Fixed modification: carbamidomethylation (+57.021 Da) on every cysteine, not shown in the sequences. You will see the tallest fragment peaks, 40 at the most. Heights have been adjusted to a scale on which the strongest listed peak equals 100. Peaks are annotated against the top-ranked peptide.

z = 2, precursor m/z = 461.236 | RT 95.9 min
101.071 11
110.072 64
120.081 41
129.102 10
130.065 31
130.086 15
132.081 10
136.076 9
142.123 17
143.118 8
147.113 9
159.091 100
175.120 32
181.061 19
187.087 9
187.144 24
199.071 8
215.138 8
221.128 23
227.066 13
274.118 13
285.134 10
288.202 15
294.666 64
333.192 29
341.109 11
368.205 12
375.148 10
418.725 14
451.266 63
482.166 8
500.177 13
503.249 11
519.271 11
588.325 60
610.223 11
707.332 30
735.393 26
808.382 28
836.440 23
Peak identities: 129.102 y1-H2O, 130.086 y1-NH3, 147.113 y1, 159.091 W immonium, 187.144 a2, 215.138 b2, 333.192 y2, 375.148 GMW internal, 519.271 y3, 707.332 y5, 808.382 y6
Likeliest peptide: LTGMWWK, very high, 99%
Theoretical neutral mass: 920.4578 Da
Intensity explained: 30%
Backbone bonds with an ion: 5 of 6
Protein's organism: Mus musculus
Order not shown by the fragments: G3-M4
Apparently also in the isolation window: QDDWTFHYLR (3+), giving 175.120 y1, 288.202 y2, 451.266 y3, 588.325 y4, 735.393 y5, 836.440 y6

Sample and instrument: Sample source (organism): Mus musculus. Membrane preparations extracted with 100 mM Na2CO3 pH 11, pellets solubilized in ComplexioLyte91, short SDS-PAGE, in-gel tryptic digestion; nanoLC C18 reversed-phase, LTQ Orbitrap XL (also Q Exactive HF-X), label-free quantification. Sample conditions: genotype: wild type; material: forebrain; extract: integral membrane fraction (carbonate-extracted); time: adult. enzyme=trypsin.